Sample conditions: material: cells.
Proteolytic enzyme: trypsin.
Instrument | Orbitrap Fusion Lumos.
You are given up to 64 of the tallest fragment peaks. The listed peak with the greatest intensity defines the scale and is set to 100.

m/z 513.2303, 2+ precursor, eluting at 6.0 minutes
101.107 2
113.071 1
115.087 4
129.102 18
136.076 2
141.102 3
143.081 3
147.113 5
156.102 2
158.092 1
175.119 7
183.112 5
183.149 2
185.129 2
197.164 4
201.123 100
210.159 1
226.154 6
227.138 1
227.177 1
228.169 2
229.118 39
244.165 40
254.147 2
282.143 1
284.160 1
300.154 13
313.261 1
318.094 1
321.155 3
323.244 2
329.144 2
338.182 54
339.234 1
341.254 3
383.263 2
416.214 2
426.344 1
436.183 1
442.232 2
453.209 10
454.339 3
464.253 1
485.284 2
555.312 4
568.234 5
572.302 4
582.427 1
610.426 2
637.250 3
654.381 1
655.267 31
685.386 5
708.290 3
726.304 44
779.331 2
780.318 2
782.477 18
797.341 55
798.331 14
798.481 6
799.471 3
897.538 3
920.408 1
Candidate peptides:
1. DLAASDDYR - 99%
Modified residues: none | Formula: C42H64N12O18 | Precursor mass error: -0.1 ppm | Share of listed intensity explained: 68% | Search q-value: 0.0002 | Measured neutral mass: 1024.446 Da
Peak annotations:
101.107 2 unknown
113.071 1 unknown
115.087 4 internal AA-CO
129.102 18 unknown
136.076 2 immonium Y
141.102 3 unknown
143.081 3 internal AA
147.113 5 unknown
156.102 2 unknown
158.092 1 y1-NH3
175.119 7 y1
183.112 5 unknown
183.149 2 unknown
185.129 2 internal LA
197.164 4 unknown
201.123 100 a2
210.159 1 unknown
226.154 6 unknown
227.138 1 unknown
227.177 1 unknown
228.169 2 unknown
229.118 39 b2
244.165 40 unknown
254.147 2 unknown
282.143 1 b3-H2O
284.160 1 unknown
300.154 13 b3
313.261 1 unknown
318.094 1 internal SDD
321.155 3 y2-NH3
323.244 2 unknown
329.144 2 unknown
338.182 54 y2
339.234 1 unknown
341.254 3 unknown
383.263 2 unknown
416.214 2 unknown
426.344 1 unknown
436.183 1 y3-NH3
442.232 2 unknown
453.209 10 y3
454.339 3 unknown
464.253 1 unknown
485.284 2 unknown
555.312 4 unknown
568.234 5 y4
572.302 4 unknown
582.427 1 unknown
610.426 2 unknown
637.250 3 y5-H2O
654.381 1 unknown
655.267 31 y5
685.386 5 unknown
708.290 3 y6-H2O
726.304 44 y6
779.331 2 y7-H2O
780.318 2 y7-NH3
782.477 18 unknown
797.341 55 y7
798.331 14 unknown
798.481 6 unknown
799.471 3 unknown
897.538 3 unknown
920.408 1 unknown